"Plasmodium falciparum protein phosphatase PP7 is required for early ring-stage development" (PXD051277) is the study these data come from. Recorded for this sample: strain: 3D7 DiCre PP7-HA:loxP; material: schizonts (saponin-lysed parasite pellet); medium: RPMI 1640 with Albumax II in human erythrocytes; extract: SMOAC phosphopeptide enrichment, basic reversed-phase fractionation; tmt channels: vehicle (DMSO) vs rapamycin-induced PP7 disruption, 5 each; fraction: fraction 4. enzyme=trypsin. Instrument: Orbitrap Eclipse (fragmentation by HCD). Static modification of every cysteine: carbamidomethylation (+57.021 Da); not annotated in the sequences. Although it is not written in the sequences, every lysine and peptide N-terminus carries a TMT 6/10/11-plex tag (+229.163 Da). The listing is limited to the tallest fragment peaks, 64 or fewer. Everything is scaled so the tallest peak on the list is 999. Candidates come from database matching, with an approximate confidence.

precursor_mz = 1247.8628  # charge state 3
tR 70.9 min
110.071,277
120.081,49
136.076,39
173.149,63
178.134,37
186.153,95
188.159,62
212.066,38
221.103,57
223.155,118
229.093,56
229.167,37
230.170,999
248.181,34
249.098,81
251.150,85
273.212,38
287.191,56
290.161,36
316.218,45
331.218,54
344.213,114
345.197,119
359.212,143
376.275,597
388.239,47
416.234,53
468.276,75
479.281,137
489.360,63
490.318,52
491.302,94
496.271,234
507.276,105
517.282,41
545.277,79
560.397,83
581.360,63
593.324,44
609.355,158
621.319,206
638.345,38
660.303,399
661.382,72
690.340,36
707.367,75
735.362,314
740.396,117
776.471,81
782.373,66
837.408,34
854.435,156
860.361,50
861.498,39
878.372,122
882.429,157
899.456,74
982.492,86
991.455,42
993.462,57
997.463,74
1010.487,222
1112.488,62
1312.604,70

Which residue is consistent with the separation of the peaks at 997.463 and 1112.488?
Subtraction gives 115.025, which matches the residue mass of aspartate (D) (115.027).

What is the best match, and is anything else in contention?
GGYNNFQCS[+79.9663]NENNNEQHITVDNTCMDK
ID confidence: 95%

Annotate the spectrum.
376.275 y1 +K; 491.302 y2 +D; 782.373 y4 +CM; 997.463 y6 +NT; 1112.488 y7 +D; 1312.604 y9 +TV; 287.191 b1 +G; 344.213 b2 +G; 507.276 b3 +Y; 621.319 b4 +N; 735.362 b5 +N; 882.429 b6 +F; 1010.487 b7 +Q; 993.462 b7-NH3; 316.218 a2; 479.281 a3; 593.324 a4; 707.367 a5; 854.435 a6; 982.492 a7; 110.071 immonium H; 120.081 immonium F; 136.076 immonium Y; 230.170 whole tag

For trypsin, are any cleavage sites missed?
Zero.